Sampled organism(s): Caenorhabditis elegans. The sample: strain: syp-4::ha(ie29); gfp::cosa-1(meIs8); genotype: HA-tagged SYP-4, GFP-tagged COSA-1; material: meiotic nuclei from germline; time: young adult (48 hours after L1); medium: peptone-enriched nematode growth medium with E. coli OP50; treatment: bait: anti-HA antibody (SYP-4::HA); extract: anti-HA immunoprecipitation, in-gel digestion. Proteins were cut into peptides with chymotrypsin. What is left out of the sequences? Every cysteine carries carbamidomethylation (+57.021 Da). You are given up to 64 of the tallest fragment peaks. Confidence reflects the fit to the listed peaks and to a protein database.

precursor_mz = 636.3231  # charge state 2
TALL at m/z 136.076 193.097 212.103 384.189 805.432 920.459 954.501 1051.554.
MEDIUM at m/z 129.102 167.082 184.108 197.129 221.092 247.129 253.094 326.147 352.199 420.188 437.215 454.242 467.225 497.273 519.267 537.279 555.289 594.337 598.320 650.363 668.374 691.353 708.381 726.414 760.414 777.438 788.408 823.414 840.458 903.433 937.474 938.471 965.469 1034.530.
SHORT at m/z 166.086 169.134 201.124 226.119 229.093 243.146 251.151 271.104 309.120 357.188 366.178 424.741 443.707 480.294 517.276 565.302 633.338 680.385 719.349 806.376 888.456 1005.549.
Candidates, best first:
1. GYPNNKTIHDL, near certain
Modifications: none | Monoisotopic mass: 1270.6306 Da | Cleavages seen: 8 of 10
Peak labels: imm. Y = 136.076, int PN-CO = 184.108, a(2) = 193.097, int PN = 212.103, b(2) = 221.092, int NN = 229.093, int NK = 243.146, y(2) = 247.129, int IH = 251.151, int HD = 253.094, int PNN = 326.147, int TIH = 352.199, int NNK = 357.188, y(3)-H2O = 366.178, y(3) = 384.189, int PNNK = 454.242, int TIHD = 467.225, int KTIH = 480.294, y(4) = 497.273, y(9)-H2O 2+ = 517.276, int PNNKT = 555.289, y(5) = 598.320, int PNNKTI = 668.374, y(6) = 726.414, y(7) = 840.458, b(8) = 888.456, y(8)-NH3 = 937.474, y(8) = 954.501, y(9)-NH3 = 1034.530, y(9) = 1051.554